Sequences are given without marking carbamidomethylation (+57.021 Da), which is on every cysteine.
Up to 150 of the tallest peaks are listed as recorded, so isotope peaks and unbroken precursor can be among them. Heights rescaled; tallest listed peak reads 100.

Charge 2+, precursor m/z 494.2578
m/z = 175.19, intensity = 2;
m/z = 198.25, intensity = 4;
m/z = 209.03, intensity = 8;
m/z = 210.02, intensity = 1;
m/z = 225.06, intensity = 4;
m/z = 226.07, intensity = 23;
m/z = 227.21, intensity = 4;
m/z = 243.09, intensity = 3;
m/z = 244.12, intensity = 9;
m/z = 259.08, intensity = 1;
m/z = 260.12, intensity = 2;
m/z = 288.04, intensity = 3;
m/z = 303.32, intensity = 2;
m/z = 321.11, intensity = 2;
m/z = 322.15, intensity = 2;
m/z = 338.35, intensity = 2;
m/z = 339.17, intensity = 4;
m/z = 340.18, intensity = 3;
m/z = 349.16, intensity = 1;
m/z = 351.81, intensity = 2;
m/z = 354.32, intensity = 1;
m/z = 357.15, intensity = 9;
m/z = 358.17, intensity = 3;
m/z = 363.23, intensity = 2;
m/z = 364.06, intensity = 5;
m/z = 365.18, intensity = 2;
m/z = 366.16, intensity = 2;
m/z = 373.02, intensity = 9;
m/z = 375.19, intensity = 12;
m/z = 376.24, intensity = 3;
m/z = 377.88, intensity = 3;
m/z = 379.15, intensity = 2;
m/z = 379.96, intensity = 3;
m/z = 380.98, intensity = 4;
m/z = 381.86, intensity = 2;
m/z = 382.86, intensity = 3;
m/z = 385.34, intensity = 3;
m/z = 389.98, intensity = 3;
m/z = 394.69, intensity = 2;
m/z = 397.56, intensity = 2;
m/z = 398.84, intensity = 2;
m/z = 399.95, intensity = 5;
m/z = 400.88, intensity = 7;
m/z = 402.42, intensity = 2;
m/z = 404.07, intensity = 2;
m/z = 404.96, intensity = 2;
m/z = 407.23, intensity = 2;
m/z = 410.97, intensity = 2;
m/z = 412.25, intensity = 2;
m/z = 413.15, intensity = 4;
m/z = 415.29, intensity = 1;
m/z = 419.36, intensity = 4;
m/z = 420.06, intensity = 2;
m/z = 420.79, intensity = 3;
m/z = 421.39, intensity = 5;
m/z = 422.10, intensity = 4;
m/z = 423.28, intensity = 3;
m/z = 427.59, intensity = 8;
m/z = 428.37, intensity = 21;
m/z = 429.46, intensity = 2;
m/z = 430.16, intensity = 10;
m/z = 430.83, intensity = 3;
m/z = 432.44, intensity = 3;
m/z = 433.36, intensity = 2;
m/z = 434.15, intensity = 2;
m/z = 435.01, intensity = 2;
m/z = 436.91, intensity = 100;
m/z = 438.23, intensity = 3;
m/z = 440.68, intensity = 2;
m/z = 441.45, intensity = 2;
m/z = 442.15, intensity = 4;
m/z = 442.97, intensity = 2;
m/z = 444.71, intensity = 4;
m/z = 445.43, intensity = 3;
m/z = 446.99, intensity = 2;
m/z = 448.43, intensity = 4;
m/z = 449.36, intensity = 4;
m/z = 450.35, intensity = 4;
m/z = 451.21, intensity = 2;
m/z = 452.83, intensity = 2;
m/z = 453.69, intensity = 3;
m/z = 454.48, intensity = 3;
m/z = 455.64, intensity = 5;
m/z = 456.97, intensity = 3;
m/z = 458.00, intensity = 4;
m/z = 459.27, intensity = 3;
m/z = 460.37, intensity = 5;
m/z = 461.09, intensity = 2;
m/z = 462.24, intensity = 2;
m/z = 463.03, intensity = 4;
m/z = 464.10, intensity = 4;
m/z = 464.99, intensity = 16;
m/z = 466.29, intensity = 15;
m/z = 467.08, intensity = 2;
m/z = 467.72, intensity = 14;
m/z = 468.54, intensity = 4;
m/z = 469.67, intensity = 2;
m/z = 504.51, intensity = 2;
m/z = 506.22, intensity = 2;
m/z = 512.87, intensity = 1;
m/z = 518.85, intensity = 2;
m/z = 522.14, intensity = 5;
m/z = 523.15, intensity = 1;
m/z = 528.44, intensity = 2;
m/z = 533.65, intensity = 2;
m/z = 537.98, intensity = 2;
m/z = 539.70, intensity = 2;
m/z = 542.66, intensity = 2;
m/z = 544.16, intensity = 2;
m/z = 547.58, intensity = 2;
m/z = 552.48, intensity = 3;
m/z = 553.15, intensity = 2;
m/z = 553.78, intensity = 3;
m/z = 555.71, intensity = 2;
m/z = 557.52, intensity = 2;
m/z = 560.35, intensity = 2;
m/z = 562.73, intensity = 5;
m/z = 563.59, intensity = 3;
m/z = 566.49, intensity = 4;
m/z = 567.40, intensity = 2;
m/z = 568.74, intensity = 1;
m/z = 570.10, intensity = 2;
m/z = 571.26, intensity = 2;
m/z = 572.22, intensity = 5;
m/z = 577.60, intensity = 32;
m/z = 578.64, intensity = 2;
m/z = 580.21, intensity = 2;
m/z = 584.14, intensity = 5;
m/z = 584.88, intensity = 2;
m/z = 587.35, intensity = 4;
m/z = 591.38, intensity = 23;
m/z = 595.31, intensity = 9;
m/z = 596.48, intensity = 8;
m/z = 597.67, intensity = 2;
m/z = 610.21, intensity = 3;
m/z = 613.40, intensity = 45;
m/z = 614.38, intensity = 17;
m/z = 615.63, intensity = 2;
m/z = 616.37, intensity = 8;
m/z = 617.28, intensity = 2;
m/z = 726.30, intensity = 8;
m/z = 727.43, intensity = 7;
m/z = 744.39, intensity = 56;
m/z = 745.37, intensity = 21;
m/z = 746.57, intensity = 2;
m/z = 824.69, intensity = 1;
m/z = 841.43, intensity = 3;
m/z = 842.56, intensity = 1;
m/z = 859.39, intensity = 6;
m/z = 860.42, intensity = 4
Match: DKMFYRK [near certain, 99%]
Protein: Bifunctional purine biosynthetic protein ADE1 (ade1, P20772)
Taxon: Schizosaccharomyces pombe
Precursor neutral mass: 986.501 Da
Peaks accounted for: 226.07 [b2-H2O+] | 244.12 [b2+] | 357.15 [b3-H2O+] | 373.02 [y5++] | 375.19 [b3+] | 376.24 [b3+ M+1] | 436.91 [y6++] | 466.29 [y3+] | 595.31 [y4-H2O+] | 613.40 [y4+] | 614.38 [y4+ M+1] | 744.39 [y5+] | 745.37 [y5+ M+1] | 841.43 [b6+] | 842.56 [b6+ M+1]

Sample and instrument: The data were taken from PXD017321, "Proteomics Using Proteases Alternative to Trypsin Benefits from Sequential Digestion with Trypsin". Organism(s): Schizosaccharomyces pombe OY26. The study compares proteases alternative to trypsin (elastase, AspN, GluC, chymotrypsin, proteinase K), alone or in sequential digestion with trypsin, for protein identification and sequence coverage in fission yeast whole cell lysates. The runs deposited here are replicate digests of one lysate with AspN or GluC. Recorded for this sample: strain: oy26; material: whole cell lysate; extract: in-gel digest with AspN. The protease used was Asp-N. These are CID spectra acquired on LTQ Orbitrap Elite. Low-resolution MS/MS; allow 0.5 m/z on fragment masses.